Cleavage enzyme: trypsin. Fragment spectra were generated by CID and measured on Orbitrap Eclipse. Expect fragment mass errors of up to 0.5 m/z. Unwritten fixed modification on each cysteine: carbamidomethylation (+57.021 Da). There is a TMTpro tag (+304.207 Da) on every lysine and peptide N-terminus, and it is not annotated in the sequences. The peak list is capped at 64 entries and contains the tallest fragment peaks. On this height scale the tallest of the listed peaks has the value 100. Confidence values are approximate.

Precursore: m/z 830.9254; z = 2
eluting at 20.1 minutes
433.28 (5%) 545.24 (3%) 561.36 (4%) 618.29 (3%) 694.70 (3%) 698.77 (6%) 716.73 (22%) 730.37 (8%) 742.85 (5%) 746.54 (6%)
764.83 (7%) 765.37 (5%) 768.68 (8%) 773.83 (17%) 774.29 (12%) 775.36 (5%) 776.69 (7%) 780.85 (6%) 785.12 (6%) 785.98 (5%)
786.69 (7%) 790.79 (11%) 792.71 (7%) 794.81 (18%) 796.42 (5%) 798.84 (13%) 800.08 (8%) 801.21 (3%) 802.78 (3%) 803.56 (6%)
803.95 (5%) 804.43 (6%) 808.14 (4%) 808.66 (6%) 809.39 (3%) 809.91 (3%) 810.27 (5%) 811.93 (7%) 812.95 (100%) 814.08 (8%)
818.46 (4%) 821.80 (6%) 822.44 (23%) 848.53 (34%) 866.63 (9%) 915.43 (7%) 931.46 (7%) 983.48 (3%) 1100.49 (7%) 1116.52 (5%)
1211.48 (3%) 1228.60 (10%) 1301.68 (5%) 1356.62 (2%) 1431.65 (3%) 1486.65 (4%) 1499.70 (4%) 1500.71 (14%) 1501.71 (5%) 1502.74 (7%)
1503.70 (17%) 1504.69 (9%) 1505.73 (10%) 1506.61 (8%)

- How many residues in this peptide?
  It has 13 residues.

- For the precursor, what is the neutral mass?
  The neutral mass is 1659.836 Da, from (m/z − 1.00728) × 2.

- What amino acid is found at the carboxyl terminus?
  Arginine, symbol R.

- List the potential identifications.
    QQGQGQGQGQGQR (secure)

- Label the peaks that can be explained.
  b1 = 433.28, y5 = 545.24, b2 = 561.36, b3 = 618.29, y7 = 730.37, b4 = 746.54, b5 = 803.56, y9 = 915.43, b6 = 931.46, y11 = 1100.49, b8 = 1116.52, y12-17 = 1211.48, y12 = 1228.60, b10 = 1301.68, b12 = 1486.65